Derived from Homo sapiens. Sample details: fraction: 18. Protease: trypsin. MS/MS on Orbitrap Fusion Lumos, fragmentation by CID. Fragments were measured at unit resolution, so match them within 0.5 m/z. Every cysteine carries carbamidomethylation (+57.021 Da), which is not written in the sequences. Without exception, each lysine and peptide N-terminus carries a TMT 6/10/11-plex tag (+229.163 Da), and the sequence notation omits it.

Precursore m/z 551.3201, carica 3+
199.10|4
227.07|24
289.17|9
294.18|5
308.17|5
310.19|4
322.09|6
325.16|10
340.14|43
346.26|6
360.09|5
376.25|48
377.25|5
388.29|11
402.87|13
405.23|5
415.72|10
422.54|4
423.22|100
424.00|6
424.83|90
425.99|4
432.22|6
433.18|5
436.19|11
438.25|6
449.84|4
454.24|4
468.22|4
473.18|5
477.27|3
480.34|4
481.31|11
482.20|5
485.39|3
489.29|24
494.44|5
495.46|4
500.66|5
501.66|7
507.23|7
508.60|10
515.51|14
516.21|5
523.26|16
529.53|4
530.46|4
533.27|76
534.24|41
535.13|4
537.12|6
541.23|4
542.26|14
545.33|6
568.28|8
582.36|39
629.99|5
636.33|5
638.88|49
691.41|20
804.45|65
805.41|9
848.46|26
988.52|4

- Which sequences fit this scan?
  - GEFQLPDFLK | confident, 99%

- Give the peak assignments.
  y(5)++ = 424.83 | b(5)+ = 804.45 | b(9)++ = 638.88 | y(1)+ = 376.25 | b(8)++ = 582.36 | y(5)+ = 848.46 | y(2)+ = 489.29 | b(4)+ = 691.41 | b(5)++ = 402.87 | y(6)++ = 481.31 | a(2)+ = 388.29 | b(7)++ = 508.60 | y(5)-H2O++ = 415.72 | b(5)+ M+1 = 805.41 | y(3)+ = 636.33 | y(1)+ M+1 = 377.25

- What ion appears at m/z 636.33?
  What appears at m/z 636.33 is y(3)+, namely the last 3 residues (FLK), charge 1+.